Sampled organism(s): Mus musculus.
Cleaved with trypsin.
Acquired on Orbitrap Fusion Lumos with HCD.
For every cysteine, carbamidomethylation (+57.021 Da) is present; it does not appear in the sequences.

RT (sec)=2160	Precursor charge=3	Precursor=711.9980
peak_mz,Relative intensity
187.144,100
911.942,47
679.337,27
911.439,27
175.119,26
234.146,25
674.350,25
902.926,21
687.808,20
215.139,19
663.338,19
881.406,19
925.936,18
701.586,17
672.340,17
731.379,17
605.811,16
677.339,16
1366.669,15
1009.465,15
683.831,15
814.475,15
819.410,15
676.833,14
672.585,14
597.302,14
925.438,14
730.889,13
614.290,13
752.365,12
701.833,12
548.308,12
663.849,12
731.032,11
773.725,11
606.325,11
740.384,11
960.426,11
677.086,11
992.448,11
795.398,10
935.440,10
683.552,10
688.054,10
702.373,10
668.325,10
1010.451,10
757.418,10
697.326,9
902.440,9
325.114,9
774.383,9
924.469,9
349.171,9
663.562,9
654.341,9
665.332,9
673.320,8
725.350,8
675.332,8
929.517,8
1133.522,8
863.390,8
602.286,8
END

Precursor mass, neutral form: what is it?
M = (m/z − 1.00728) × 3 = 2132.972 Da.

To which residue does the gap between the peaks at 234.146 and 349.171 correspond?
Taking the difference yields 115.025, in agreement with aspartate (D), residue mass 115.027.

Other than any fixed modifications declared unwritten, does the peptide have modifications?
Yes. Modification(s): phosphorylation on S3.

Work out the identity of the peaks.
[(234.146, "y2"), (349.171, "y3"), (665.332, "y6"), (752.365, "y7"), (881.406, "y8"), (1009.465, "y9"), (1366.669, "y13"), (683.831, "y13^2"), (740.384, "y14^2"), (819.410, "y16^2"), (960.426, "y18^2"), (215.139, "b2"), (863.390, "y8-H2O"), (992.448, "y9-NH3"), (675.332, "y13-NH3^2"), (731.379, "y14-H2O^2"), (911.439, "y18-H3PO4^2"), (187.144, "a2"), (679.337, "p-H3PO4^3"), (911.942, "y18-H3PO4^2 isotope")]

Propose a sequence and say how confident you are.
- TIS(ph)DGTISAAKQESGKMDSK (0.95)

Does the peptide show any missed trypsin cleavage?
2 (after K11 and K16).

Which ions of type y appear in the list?
y2, y3, y6, y7, y8, y9, y13, y14, y16 and y18.